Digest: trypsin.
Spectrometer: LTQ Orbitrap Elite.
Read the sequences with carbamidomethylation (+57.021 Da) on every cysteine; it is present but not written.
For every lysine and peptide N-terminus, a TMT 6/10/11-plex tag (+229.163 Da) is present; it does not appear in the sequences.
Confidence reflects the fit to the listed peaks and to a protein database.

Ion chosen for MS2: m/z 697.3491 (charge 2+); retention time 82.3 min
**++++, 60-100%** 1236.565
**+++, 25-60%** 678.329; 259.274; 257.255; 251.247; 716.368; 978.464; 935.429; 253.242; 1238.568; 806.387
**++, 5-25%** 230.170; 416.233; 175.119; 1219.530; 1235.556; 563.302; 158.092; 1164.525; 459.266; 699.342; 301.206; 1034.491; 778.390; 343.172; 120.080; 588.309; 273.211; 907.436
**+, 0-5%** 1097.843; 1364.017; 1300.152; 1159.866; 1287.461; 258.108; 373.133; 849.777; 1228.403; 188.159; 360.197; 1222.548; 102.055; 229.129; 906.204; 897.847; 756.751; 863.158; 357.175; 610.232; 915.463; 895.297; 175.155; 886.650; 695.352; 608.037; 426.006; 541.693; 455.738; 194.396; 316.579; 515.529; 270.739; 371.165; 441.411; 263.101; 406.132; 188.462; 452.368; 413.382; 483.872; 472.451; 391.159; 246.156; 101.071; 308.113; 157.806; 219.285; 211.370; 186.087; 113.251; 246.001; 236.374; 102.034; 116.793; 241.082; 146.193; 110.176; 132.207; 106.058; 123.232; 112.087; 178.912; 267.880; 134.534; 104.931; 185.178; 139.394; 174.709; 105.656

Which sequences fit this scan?
ADFDQEVNAR, probability 99%

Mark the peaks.
Imm-Q = 101.071, Imm-E = 102.055, Imm-R-NH3 = 112.087, Imm-F = 120.080, y1-NH3 = 158.092, y1 = 175.119, y2-NH3 = 229.129, whole tag = 230.170, y2 = 246.156, a1 = 273.211, b1 = 301.206, y3-NH3 = 343.172, int QEV = 357.175, y3 = 360.197, int DQE = 373.133, int FDQ = 391.159, b2 = 416.233, y4 = 459.266, b3 = 563.302, y5 = 588.309, b4 = 678.329, y6-NH3 = 699.342, y6 = 716.368, a5 = 778.390, b5 = 806.387, a6 = 907.436, b6 = 935.429, y8 = 978.464, b7 = 1034.491

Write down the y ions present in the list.
y1, y2, y3, y4, y5, y6 and y8.